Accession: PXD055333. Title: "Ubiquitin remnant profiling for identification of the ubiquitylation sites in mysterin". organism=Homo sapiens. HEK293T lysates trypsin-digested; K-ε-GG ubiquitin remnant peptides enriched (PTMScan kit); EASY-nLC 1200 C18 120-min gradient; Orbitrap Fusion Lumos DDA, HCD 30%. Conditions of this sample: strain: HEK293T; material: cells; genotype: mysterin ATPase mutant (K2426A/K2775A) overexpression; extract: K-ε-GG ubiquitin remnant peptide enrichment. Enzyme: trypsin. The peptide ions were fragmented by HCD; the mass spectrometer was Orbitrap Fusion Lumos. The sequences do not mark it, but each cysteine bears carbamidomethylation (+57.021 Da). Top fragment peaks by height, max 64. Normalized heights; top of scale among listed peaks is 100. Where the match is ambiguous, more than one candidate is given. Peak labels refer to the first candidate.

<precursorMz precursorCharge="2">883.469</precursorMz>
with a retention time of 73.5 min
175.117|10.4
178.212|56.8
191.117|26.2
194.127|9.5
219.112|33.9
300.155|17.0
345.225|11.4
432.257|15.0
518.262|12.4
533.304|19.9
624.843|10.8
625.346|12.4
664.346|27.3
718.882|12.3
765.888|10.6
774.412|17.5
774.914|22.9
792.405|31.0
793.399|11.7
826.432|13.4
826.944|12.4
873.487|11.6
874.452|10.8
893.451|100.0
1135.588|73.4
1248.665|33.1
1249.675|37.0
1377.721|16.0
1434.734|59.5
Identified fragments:
mz,ion
175.117,y1
345.225,y3
432.257,y4
533.304,y5
664.346,y6
792.405,y7
893.451,y8
1135.588,y9
1248.665,y10
624.843,y10 2+
1377.721,y11
1434.734,y12
774.412,y13 2+
219.112,b2
518.262,b5
873.487,b7
765.888,y13-NH3 2+
191.117,a2
874.452,p-H2O 2+
300.155,int LGE
625.346,y10 2+ isotope
774.914,y13 2+ isotope
1249.675,y10 isotope
Top candidate: AFLGELK[GG]TQMTSAVR
Estimated confidence: very high
Other candidates: nothing close
Mods: a diglycine remnant of ubiquitin on K7
Elemental formula: C76H128N22O24S
Explained intensity: 84%
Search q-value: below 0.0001
Species: Homo sapiens
Observed mass: 1764.923 Da